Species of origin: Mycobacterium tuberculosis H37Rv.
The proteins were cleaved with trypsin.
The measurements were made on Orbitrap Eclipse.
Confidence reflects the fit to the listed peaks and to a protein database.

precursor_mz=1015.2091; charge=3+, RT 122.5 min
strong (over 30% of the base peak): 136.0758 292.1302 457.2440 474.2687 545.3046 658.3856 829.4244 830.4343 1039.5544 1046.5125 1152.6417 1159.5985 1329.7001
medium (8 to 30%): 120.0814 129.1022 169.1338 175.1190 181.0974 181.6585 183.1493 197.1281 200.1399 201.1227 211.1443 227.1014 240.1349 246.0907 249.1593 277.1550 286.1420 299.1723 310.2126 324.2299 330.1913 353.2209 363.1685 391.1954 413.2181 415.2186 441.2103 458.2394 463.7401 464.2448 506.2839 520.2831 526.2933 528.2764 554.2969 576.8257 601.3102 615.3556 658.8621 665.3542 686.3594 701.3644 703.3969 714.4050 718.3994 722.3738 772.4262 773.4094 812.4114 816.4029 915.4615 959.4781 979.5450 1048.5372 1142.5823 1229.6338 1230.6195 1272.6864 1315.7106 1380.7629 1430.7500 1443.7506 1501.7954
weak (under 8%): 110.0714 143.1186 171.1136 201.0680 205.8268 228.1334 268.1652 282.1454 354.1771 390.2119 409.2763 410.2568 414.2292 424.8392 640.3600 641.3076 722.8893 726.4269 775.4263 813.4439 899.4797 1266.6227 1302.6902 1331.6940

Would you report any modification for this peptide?
None.

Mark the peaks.
175.1190 y(1) +R | 474.2687 y(4) +PTT | 545.3046 y(5) +A | 658.3856 y(6) +I | 773.4094 y(7) +D | 830.4343 y(8) +G | 959.4781 y(9) +E | 1046.5125 y(10) +S | 1159.5985 y(11) +L | 1272.6864 y(12) +I | 1329.7001 y(13) +G | 665.3542 y(13) 2+ | 1430.7500 y(14) +T | 1501.7954 y(15) +A | 441.2103 b(4) | 554.2969 b(5) +L | 701.3644 b(6) +F | 829.4244 b(7) +Q | 415.2186 b(7) 2+ | 463.7401 b(8) 2+ +P | 1039.5544 b(9) +L | 520.2831 b(9) 2+ | 1152.6417 b(10) +L | 576.8257 b(10) 2+ | 1315.7106 b(11) +Y | 1443.7506 b(12) +Q | 722.3738 b(12) 2+ | 457.2440 y(4)-NH3 | 528.2764 y(5)-NH3 | 1142.5823 y(11)-NH3 | 286.1420 b(3)-H2O | 413.2181 a(4) | 143.1186 int. VA-CO | 171.1136 int. VA | 183.1493 int. PL-CO | 200.1399 int. QV-CO | 201.1227 int. LS | 211.1443 int. PL | 228.1334 int. QV | 249.1593 int. LY-CO | 277.1550 int. LY | 292.1302 int. YQ | 299.1723 int. QVA | 324.2299 int. PLL | 391.1954 int. YQV | 110.0714 imm(H) | 120.0814 imm(F) | 136.0758 imm(Y)

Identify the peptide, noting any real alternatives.
1. TTTHLFQPLLYQVATGILSEGDIAPTTR, probability 0.99